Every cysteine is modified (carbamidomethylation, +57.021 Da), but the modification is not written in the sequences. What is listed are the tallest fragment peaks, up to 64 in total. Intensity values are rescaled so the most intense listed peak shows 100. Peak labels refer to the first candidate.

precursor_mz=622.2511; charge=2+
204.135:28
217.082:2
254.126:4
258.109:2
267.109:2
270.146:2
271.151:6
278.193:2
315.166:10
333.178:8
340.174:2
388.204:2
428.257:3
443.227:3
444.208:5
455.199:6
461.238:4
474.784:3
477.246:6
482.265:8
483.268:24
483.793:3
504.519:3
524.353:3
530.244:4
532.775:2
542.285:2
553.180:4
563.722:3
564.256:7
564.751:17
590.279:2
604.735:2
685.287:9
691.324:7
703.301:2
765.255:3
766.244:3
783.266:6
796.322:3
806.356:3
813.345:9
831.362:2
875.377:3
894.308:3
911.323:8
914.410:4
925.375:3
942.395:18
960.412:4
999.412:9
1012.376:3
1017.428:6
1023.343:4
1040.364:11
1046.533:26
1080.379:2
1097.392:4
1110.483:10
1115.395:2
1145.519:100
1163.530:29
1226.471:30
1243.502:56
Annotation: {"y2": 204.135, "b2-NH3": 254.126, "b2": 271.151, "y3-H2O": 315.166, "y3": 333.178, "b3-H3PO4": 340.174, "y4-H2O": 443.227, "y4-NH3": 444.208, "b4-H3PO4": 455.199, "y4": 461.238, "b4": 553.180, "y5": 590.279, "b6-H3PO4": 685.287, "y6": 691.324, "b6-H2O": 765.255, "b6-NH3": 766.244, "b6": 783.266, "y7": 806.356, "b7-H3PO4": 813.345, "y8-H3PO4": 875.377, "b7-NH3": 894.308, "b7": 911.323, "b8-H3PO4": 942.395, "b9-H3PO4": 999.412, "a8": 1012.376, "b8-NH3": 1023.343, "b8": 1040.364, "b9-NH3": 1080.379, "b9": 1097.392, "p": 1243.502}
Likeliest peptide: NRS(ph)DTEQEGK (0.99)
Modifications: phosphorylation on S3; Chemical formula: C44H75N16O24P; Intensity explained: 43%; From protein: THO complex subunit 5 (THOC5, Q13769); Residues: 26-35

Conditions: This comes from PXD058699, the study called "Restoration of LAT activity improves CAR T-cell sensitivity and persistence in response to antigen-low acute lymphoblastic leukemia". This sample is of Homo sapiens origin. Digestion of the proteins employed trypsin. The peptides were measured on Q Exactive HF-X. Multiply charged fragments may be listed at their singly charged m/z, since the data were charge-deconvoluted.